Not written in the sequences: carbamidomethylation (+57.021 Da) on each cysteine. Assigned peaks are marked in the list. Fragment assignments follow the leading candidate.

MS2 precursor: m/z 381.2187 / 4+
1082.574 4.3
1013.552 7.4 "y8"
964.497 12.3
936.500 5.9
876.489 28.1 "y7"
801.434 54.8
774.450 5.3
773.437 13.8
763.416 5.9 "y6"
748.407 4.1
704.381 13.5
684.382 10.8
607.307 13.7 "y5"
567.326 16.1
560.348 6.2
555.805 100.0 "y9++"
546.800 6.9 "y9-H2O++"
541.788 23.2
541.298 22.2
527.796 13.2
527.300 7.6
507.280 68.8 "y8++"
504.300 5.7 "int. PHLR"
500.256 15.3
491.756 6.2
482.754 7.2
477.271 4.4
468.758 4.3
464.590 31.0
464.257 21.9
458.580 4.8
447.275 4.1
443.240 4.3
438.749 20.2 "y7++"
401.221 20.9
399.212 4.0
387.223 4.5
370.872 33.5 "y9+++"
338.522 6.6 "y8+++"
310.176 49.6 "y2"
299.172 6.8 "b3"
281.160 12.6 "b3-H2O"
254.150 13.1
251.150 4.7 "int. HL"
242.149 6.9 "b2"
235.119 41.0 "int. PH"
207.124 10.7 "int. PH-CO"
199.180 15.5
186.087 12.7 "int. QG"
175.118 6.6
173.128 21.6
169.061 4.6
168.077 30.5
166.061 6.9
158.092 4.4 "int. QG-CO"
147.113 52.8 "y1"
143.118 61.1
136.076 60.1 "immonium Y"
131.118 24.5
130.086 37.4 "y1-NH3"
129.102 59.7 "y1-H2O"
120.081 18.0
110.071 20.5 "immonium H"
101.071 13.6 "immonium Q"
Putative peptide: IQGIPHLRPAEYK (99%)
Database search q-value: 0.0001
Precursor neutral mass: 1520.846 Da
Order not fixed by the main ion series: I1-Q2, P9-E11

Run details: Digestion protease: trypsin. Instrument: Q Exactive.